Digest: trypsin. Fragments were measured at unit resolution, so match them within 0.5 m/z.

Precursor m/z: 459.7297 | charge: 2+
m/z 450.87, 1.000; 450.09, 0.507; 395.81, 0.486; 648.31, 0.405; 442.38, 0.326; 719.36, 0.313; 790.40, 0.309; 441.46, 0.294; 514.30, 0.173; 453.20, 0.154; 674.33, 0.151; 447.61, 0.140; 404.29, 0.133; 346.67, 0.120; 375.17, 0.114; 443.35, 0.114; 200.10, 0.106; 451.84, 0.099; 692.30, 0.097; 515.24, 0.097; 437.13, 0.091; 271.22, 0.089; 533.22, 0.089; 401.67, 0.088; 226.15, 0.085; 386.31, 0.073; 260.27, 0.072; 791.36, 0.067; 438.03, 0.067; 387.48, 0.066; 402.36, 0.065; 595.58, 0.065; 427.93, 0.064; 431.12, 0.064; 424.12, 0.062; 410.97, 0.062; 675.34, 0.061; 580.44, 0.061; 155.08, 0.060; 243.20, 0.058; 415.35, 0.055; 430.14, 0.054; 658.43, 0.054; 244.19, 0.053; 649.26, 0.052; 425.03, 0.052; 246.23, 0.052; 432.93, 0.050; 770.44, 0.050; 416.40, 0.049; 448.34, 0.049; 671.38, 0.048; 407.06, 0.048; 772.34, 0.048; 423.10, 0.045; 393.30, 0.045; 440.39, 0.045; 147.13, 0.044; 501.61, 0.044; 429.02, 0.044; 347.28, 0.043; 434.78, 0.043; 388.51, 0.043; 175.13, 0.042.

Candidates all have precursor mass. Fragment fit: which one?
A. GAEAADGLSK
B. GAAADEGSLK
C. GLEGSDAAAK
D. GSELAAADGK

Choose B, GAAADEGSLK. How many b and y ions match? 9 for A, 15 for B, 4 for C and 4 for D.

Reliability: confident
Identified fragments: 147.13 -> y1, 260.27 -> y2, 347.28 -> y3, 404.29 -> y4, 533.22 -> y5, 648.31 -> y6, 719.36 -> y7, 790.40 -> y8, 395.81 -> y8(2+), 200.10 -> b3, 271.22 -> b4, 772.34 -> b9, 450.87 -> p-H2O(2+), 649.26 -> y6 M+1, 791.36 -> y8 M+1